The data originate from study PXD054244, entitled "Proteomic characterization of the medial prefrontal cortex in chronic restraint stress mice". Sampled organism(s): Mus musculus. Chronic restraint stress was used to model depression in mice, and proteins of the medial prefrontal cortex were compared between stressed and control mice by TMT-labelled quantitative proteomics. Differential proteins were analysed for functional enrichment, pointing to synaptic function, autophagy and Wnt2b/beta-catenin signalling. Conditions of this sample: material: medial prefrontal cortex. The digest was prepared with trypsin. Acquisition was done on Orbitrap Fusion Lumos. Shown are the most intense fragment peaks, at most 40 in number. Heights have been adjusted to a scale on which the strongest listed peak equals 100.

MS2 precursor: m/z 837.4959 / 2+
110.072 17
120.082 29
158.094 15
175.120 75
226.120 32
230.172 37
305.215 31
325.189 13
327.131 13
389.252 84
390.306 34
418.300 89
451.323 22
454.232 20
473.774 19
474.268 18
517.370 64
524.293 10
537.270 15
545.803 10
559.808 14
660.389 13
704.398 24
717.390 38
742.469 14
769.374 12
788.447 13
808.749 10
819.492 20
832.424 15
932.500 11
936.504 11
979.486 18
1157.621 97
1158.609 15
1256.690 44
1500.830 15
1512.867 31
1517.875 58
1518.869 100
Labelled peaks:
mz,ion
175.120,y1
389.252,y3
704.398,y6
932.500,y8
1157.621,y10
1256.690,y11
418.300,b1
517.370,b2
158.094,y1-NH3
390.306,a1
226.120,int(PQ)
325.189,int(VPQ)
454.232,int(PQVE)
305.215,tag ion
Putative peptide: [TMTpro]-IVPQVETVDTLR (confident, 99%)
Modified residues: a TMTpro tag on the N-terminus
Elemental formula: C68[13C]7H129N17[15N]2O23
Theoretical neutral mass: 1672.9684 Da
Mass error: +5.3 ppm
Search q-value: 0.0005
Order taken from the database: P3-Q4, V5-E6, T7-D9, T10-L11